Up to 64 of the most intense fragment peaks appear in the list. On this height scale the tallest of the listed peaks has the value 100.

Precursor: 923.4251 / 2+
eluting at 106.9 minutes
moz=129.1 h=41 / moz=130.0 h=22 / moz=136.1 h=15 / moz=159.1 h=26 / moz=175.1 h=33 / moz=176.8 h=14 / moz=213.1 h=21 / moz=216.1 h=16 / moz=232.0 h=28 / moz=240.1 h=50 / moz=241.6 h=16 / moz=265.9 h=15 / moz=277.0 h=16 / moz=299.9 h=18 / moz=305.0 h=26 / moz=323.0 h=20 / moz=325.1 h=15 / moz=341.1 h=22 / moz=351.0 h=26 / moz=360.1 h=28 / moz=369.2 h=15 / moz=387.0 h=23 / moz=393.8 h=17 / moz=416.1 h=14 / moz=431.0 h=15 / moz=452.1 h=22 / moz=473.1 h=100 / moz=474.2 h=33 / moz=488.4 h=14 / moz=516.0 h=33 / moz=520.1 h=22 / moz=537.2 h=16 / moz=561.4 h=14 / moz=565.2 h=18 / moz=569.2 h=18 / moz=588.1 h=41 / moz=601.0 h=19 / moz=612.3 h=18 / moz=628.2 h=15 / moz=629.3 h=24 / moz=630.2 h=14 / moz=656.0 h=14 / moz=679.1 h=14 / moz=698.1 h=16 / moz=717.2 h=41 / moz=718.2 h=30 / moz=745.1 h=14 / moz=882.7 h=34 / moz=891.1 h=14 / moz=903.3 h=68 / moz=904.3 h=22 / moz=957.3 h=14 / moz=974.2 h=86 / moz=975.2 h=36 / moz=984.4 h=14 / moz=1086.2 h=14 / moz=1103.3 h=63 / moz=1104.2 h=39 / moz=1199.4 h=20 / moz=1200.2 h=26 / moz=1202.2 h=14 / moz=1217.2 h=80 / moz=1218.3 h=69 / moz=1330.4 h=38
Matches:
* (-17.03)-QKM(+15.99)ELNEAWEDLQGR (secure)
Modified residues: cyclisation to pyroglutamate on the N-terminus and oxidation on M3 | Elemental formula: C78H120N22O28S | Monoisotopic mass: 1844.8363 Da | Matched intensity: 61% | Cleavages seen: 13 of 14 | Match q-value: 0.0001 | Protein match: Spectrin alpha chain, erythrocytic 1 (SPTA1, P02549) | Location: 1263-1277 | Neutral mass: 1844.836 Da | Order not fixed by the main ion series: Q1-K2
Peak labels:
- 473.1: y4
- 974.2: y8
- 1217.2: y10
- 1218.3: y10 isotope
- 903.3: y7
- 1103.3: y9
- 240.1: b2
- 588.1: y5
- 717.2: y6
- 1104.2: y9 isotope
- 1330.4: y11
- 975.2: y8 isotope
- 516.0: b4
- 474.2: y4 isotope
- 175.1: y1
- 360.1: y3
- 232.0: y2
- 159.1: imm W
- 629.3: b5
- 387.0: b3
- 904.3: y7 isotope
- 452.1: y7++
- 1199.4: y10-H2O
- 612.3: b5-NH3
- 565.2: b9++
- 369.2: b3-H2O
- 957.3: y8-NH3

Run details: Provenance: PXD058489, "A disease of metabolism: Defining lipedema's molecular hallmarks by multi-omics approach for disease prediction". The sample was obtained from Homo sapiens. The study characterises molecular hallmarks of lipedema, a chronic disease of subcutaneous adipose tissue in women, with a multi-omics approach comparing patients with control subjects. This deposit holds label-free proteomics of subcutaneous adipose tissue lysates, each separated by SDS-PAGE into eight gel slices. Recorded for this sample: run type: fraction series; material: subcutaneous adipose tissue; fraction: gel slice 1. Protease used: trypsin. Which instrument? Orbitrap Fusion Lumos. Fragment tolerance: 0.5 m/z.